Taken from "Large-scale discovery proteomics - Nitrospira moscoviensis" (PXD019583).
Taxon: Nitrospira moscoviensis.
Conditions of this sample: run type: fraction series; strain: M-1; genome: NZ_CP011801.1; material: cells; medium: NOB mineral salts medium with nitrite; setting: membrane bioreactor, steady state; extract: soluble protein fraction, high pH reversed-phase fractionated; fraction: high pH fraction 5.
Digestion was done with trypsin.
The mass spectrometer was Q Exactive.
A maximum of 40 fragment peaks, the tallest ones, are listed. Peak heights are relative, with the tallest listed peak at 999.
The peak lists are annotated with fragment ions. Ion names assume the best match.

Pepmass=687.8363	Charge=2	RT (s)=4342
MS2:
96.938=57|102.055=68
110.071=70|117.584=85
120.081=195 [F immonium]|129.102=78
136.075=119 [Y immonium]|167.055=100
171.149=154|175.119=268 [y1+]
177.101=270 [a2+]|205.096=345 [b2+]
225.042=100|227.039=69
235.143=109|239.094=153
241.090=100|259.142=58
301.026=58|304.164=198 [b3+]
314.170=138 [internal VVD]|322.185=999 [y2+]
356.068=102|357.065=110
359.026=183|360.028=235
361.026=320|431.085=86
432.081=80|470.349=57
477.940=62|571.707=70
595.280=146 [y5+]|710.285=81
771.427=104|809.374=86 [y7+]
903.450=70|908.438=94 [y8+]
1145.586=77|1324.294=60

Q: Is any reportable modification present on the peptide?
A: Yes, it carries deamidation on N10.

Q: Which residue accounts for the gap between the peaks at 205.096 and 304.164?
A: A difference of 99.068 is observed; it matches valine (V), residue mass 99.068.

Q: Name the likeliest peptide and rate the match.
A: GFVYVVDSAN[+0.9840]FR, 99%

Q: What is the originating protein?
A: Putative NHL repeat protein (NITMOv2_1342, A0A0K2G9Z7), residues 789 to 800.